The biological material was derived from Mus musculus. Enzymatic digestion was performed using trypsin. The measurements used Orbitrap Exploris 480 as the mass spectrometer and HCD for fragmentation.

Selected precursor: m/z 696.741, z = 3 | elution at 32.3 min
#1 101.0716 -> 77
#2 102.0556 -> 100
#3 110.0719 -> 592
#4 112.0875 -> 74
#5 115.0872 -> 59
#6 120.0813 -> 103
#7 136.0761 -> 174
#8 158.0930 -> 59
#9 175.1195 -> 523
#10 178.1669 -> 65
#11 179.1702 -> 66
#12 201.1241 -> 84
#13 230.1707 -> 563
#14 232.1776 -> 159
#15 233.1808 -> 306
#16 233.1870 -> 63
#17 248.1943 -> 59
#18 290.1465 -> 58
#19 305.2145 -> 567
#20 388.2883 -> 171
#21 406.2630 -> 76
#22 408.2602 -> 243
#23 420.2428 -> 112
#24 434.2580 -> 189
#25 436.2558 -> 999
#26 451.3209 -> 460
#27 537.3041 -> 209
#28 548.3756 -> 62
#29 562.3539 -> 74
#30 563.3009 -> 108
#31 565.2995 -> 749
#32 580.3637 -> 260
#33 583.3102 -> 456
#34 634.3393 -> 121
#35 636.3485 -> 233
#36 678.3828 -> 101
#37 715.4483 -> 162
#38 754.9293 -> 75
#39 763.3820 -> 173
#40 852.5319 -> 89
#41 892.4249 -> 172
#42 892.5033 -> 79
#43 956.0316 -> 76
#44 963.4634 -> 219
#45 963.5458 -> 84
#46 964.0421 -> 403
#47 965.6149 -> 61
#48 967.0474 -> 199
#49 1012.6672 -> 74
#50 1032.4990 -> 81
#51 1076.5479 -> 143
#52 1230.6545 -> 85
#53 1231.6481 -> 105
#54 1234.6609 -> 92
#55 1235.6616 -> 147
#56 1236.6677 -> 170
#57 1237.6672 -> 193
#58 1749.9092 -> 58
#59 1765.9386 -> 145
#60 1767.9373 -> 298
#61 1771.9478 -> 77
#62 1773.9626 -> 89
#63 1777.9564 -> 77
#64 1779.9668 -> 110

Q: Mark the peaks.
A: y1 at 451.3209, y2 at 580.3637, y3 at 1012.6672, b1 at 434.2580, b2 at 563.3009, b3 at 634.3393, b4 at 763.3820, b5 at 892.4249, b6 at 963.4634, b7 at 1076.5479, b8^2 at 754.9293, y2-18 at 562.3539, a1 at 406.2630, immonium E at 102.0556, intact tag at 305.2145

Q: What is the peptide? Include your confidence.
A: [TMTpro]-EEAEEALK[TMTpro]EK[TMTpro]
P(correct): 0.99

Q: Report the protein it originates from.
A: Serrate RNA effector molecule homolog (Srrt, Q99MR6), residues 383 to 392.

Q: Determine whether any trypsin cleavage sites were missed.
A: 1; cleavage was missed after K8.